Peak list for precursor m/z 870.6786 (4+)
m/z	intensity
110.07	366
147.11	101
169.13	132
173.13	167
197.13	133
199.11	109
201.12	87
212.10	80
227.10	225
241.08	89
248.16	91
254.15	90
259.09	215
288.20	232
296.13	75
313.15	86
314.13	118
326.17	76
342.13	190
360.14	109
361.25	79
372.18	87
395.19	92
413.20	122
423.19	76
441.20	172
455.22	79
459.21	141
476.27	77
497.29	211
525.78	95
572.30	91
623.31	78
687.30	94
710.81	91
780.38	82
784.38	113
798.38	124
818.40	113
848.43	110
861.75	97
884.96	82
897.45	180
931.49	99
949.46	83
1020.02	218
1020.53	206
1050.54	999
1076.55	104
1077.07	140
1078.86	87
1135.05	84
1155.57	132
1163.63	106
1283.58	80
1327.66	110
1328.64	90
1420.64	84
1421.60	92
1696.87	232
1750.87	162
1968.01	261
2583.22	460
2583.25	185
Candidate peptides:
1. VPESIEELPSMEEISHSVGEHLPNTYVDLTK	fairly confident, 90%
PTMs: none
Theoretical neutral mass: 3478.6814 Da
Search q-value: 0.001
Observed mass: 3478.685 Da
Residues the ladder does not order: V1-P2, I5-E7, P9-H21, P23-V27
Annotated peaks: 1050.54 -> y9 | 110.07 -> Imm-H | 2583.25 -> y23 | 897.45 -> b8 | 459.21 -> int(ESIE) | 197.13 -> b2 | 169.13 -> a2 | 413.20 -> b4 | 314.13 -> int(PES) | 784.38 -> b7 | 1163.63 -> y10 | 147.11 -> y1 | 861.75 -> y23 3+ | 525.78 -> y9 2+ | 687.30 -> int(PSMEEI) | 395.19 -> b4-H2O | 248.16 -> y2 | 372.18 -> int(IEE) | 313.15 -> int(PNT) | 361.25 -> y3 | 476.27 -> y4 | 326.17 -> b3

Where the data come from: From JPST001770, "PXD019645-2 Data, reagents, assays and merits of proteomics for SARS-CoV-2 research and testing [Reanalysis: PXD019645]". Cleaved with trypsin. The mass spectrometer used for acquisition was Orbitrap Fusion Lumos.